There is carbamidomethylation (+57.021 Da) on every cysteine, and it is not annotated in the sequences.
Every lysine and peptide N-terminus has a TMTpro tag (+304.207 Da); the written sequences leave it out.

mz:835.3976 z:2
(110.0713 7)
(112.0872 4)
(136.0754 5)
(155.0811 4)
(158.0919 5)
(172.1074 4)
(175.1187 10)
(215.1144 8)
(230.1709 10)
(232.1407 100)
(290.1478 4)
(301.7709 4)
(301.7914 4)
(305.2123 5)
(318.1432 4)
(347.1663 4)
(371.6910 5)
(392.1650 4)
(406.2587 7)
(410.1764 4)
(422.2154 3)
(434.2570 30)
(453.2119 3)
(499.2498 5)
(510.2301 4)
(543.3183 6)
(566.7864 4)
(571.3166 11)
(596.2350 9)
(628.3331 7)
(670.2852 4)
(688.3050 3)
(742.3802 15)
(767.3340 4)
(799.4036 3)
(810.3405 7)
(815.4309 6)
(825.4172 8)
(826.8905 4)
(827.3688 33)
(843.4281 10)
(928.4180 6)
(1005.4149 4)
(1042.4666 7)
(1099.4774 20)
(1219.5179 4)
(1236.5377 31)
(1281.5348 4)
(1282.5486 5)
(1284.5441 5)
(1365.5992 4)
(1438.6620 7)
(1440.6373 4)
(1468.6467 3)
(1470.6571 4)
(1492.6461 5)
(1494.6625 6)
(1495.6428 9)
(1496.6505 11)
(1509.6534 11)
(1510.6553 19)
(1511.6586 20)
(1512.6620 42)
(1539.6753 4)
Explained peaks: 175.1187: y1, 232.1407: y2, 347.1663: y3, 510.2301: y4, 827.3688: y7, 928.4180: y8, 1042.4666: y9, 1099.4774: y10, 1236.5377: y11, 434.2570: b1, 571.3166: b2, 628.3331: b3, 742.3802: b4, 843.4281: b5, 499.2498: b7++, 1438.6620: b10, 158.0919: y1-NH3, 215.1144: y2-NH3, 810.3405: y7-NH3, 1219.5179: y11-NH3, 825.4172: b5-H2O, 406.2587: a1, 543.3183: a2, 815.4309: a5, 826.8905: precursor-NH3++, 155.0811: int. PG, 318.1432: int. PGY, 410.1764: int. HGNT, 596.2350: int. PGYYD, 110.0713: imm H, 112.0872: imm R-NH3, 136.0754: imm Y, 305.2123: intact tag
Rank 1: EHGNTPGYYDGR (prob. 0.99)
Modifications: only the fixed ones | Elemental formula: C66[13C]7H105N19[15N]2O24 | Intensity explained: 64% | Bonds covered: 10 of 11 | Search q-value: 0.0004 | Measured neutral mass: 1668.781 Da

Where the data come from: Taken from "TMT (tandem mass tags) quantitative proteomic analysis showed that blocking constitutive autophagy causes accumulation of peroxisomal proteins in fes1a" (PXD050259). Source species: Arabidopsis thaliana. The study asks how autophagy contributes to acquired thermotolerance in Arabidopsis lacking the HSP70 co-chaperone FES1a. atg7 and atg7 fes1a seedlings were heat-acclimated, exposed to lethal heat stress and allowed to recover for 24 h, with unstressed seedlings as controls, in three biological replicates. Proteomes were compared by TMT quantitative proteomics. enzyme=trypsin. Fragmentation by HCD; spectra measured on Q Exactive HF.